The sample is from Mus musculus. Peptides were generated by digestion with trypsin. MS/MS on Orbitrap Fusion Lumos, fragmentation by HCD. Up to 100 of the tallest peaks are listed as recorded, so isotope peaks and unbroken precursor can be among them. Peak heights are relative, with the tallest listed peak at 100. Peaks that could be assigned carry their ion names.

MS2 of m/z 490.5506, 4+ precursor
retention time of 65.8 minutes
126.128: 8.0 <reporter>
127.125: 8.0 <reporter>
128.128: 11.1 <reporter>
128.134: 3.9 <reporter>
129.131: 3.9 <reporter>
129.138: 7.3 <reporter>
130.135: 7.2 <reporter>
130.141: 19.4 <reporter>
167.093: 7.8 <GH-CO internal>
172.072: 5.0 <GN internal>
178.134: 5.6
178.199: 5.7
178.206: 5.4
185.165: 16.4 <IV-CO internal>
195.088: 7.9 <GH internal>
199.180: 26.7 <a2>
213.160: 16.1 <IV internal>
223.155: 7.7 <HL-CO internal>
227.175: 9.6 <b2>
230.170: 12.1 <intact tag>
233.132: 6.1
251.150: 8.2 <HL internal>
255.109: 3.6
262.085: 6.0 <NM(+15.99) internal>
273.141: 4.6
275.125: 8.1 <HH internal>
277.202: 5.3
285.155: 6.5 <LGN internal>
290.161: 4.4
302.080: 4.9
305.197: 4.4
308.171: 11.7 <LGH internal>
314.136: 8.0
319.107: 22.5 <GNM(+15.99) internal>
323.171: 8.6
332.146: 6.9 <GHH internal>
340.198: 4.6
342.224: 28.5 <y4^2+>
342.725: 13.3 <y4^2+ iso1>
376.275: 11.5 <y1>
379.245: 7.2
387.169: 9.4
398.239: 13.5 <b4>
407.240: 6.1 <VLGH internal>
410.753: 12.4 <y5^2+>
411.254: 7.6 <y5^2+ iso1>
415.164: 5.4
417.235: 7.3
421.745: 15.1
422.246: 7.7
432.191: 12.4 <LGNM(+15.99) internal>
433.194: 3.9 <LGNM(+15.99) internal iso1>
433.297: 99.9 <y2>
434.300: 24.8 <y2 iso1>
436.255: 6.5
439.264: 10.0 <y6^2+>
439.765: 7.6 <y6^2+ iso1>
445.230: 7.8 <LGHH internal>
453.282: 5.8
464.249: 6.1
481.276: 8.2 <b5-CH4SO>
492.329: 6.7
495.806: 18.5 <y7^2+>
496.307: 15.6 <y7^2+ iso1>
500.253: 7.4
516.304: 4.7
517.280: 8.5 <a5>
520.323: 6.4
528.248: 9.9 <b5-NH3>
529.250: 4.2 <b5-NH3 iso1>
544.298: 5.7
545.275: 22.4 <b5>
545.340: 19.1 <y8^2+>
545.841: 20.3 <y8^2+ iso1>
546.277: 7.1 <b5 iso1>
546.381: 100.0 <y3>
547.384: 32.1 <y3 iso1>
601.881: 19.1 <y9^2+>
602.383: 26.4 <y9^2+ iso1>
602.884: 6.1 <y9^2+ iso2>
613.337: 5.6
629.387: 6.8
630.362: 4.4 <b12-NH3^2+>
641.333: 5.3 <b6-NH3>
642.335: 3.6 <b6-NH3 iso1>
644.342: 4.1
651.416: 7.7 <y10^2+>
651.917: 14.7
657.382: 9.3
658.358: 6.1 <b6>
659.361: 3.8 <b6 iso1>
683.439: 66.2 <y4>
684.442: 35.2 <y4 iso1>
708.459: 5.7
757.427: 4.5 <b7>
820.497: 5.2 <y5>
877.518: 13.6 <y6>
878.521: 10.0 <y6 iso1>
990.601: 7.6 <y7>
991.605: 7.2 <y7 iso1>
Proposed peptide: LLGNM(+15.99)IVIVLGHHLGK(+229.16) [99%]
Formula: C87[13C]4H156N23[15N]O21S
Calculated monoisotopic mass: 1958.1702 Da
Mass error: +1.6 ppm
Share of listed intensity explained: 82%
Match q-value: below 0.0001
Observed mass: 1958.173 Da
Order not shown by the fragments: G3-N4